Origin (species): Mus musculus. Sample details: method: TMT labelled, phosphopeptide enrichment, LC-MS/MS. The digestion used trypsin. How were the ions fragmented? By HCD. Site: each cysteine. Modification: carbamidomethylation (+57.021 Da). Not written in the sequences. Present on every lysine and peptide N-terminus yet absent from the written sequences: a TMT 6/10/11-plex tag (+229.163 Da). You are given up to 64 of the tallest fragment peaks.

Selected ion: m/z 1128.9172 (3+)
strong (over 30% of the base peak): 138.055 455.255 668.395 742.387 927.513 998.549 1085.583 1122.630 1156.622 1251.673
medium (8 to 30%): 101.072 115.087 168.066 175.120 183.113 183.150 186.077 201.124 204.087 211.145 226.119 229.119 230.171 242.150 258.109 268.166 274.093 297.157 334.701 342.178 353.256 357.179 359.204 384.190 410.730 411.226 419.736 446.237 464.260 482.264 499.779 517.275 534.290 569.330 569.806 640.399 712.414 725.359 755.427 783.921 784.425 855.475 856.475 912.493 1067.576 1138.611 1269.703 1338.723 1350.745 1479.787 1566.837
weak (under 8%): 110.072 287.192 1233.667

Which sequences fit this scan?
1. GPGQVSTAASALS[+79.9663]LDLQEVEPLGLPQASPSR	high

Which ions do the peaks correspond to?
ion	m/z
imm. Q	101.072
y1	175.120
internal PL-28	183.150
internal LD-28	201.124
internal PL	211.145
internal PQ	226.119
internal LD	229.119
whole tag	230.171
internal LQ	242.150
internal QE	258.109
internal PLG	268.166
b1	287.192
internal PQA	297.157
y3-17	342.178
internal DLQ	357.179
y3	359.204
internal PQAS	384.190
y4	446.237
y5	517.275
b4	569.330
a5	640.399
b5	668.395
y7-17	725.359
y7	742.387
b6	755.427
y8	855.475
b7	856.475
y9	912.493
b8	927.513
b9	998.549
b10-18	1067.576
b10	1085.583
y11	1122.630
b11-18	1138.611
b11	1156.622
y12-18	1233.667
y12	1251.673
b12	1269.703
b13-98	1338.723
y13	1350.745
y14	1479.787
b15-98	1566.837

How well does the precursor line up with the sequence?
By calculation the m/z is 1128.9132, which means an error of +3.6 ppm.

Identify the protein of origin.
Enhancer of mRNA-decapping protein 4 (Edc4, Q3UJB9), residues 700 to 730.

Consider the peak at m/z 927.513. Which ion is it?
The ion observed at m/z 927.513 is b8. It represents the first 8 residues (GPGQVSTA), charge 1+.